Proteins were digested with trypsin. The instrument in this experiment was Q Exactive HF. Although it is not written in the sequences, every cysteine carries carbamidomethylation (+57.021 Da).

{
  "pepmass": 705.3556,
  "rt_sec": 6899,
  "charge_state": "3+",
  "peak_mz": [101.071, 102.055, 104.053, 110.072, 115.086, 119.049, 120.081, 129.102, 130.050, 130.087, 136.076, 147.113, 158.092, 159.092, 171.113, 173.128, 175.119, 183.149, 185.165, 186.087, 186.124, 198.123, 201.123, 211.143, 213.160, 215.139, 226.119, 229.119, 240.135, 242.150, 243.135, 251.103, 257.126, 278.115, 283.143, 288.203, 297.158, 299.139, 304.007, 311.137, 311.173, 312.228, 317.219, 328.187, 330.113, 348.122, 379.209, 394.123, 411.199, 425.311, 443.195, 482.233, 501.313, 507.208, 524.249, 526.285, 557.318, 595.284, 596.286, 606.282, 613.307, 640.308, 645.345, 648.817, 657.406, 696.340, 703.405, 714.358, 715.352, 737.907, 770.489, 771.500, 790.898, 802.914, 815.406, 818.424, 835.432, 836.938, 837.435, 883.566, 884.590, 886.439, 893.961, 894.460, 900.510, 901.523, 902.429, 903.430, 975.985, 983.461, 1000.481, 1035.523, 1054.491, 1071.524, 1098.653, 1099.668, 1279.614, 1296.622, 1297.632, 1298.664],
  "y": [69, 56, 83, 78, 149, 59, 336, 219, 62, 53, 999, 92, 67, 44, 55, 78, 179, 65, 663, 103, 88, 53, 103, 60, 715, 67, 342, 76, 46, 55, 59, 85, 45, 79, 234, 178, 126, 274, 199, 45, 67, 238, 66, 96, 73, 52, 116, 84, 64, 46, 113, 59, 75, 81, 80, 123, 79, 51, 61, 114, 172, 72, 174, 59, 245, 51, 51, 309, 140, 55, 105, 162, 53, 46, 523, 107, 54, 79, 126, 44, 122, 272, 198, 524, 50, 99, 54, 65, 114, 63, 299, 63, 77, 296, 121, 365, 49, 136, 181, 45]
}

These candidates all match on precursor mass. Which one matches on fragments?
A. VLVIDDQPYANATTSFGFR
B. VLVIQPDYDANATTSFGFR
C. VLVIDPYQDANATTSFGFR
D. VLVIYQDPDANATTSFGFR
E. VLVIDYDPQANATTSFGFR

VLVIDYDPQANATTSFGFR, option E. Number of matched b and y ions: 12 for A, 12 for B, 12 for C, 12 for D and 16 for E.

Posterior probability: 0.99
Fragment ions: {"imm(Q)": 101.07, "imm(F)": 120.08, "imm(Y)": 136.08, "y1-NH3": 158.09, "y1": 175.12, "a2": 185.17, "int(AN)": 186.09, "int(PQ-CO)": 198.12, "int(ID-CO)": 201.12, "b2": 213.16, "int(PQ)": 226.12, "int(ID)": 229.12, "int(ANA)": 257.13, "int(PQA)": 297.16, "b3": 312.23, "int(VID)": 328.19, "y3": 379.21, "int(DYD)": 394.12, "int(PQAN)": 411.20, "b4": 425.31, "int(PQANA)": 482.23, "int(IDYD)": 507.21, "y4": 526.29, "y5-NH3": 596.29, "y5": 613.31, "y12-NH3++": 640.31, "y12++": 648.82, "y6-H2O": 696.34, "b6": 703.41, "y6": 714.36, "y7": 815.41, "b7": 818.42, "y8": 886.44, "y9-NH3": 983.46, "y9": 1000.48, "y10-NH3": 1054.49, "y10": 1071.52, "y12-NH3": 1279.61, "y12": 1296.62, "y12 isotope": 1297.63}